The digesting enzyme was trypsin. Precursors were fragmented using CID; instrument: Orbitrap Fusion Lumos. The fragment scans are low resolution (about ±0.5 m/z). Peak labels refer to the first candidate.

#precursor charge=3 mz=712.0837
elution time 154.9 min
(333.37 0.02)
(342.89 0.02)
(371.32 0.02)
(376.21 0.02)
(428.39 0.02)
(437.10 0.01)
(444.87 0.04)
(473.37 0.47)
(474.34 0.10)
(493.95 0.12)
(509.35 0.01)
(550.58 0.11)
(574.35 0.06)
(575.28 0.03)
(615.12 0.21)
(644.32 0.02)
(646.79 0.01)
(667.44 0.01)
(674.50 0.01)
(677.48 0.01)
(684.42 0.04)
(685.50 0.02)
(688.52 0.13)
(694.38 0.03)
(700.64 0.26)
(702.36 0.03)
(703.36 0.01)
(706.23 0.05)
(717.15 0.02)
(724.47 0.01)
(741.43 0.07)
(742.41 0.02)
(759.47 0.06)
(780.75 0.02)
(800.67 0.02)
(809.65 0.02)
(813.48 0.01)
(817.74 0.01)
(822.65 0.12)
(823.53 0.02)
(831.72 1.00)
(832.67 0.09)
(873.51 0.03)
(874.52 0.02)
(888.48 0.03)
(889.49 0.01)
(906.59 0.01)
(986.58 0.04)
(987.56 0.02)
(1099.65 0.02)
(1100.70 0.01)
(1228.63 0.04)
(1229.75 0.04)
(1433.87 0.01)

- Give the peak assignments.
  y1 376.21
y2 473.37
y3 574.35
y4 702.36
y5 759.47
b6 873.51
b7 986.58
b7^2 493.95
b8 1099.65
b8^2 550.58
b9 1228.63
b9^2 615.12
b10^2 688.52
b11^2 717.15
b13^2 831.72
y4-H2O 684.42
y5-H2O 741.43
y6-H2O 888.48
b13-H2O^2 822.65
prec-H2O^3 706.23
y2+i 474.34
y3+i 575.28
y4+i 703.36
b6+i 874.52
y6-H2O+i 889.49
b7+i 987.56
b8+i 1100.70

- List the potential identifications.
  (+229.16)-VAMLTQILEFGQTPK(+229.16)
Estimated confidence: near certain, 99%

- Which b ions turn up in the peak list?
  b6, b7, b8, b9, b10, b11 and b13.